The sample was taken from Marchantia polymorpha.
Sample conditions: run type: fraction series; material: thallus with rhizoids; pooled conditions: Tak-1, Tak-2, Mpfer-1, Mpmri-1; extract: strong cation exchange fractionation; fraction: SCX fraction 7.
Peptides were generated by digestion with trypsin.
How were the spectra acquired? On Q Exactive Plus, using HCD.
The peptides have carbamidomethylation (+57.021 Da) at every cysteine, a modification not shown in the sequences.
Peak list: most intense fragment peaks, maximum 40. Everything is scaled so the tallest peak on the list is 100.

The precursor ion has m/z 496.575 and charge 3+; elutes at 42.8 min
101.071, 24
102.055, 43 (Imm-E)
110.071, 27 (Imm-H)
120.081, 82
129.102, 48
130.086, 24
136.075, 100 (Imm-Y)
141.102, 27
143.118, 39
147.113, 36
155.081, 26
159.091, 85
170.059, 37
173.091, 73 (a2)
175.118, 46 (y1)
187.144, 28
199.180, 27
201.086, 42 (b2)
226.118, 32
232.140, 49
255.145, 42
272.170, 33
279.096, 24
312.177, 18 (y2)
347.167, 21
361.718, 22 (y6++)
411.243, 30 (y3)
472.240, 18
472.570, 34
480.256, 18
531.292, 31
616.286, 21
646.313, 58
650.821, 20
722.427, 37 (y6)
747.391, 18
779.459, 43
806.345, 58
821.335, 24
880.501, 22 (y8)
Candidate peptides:
1. AEYDETGPTIVHR (prob. 0.99)
PTMs: none; Elemental formula: C64H98N18O23; Intensity explained: 31%; Bond coverage: 6 of 12; Source protein: Actin-related protein 7 (Mp_5g20820, A0AAF6BKI7); Order taken from the database: A1-E2, Y3-E5, T6-G7, P8-I10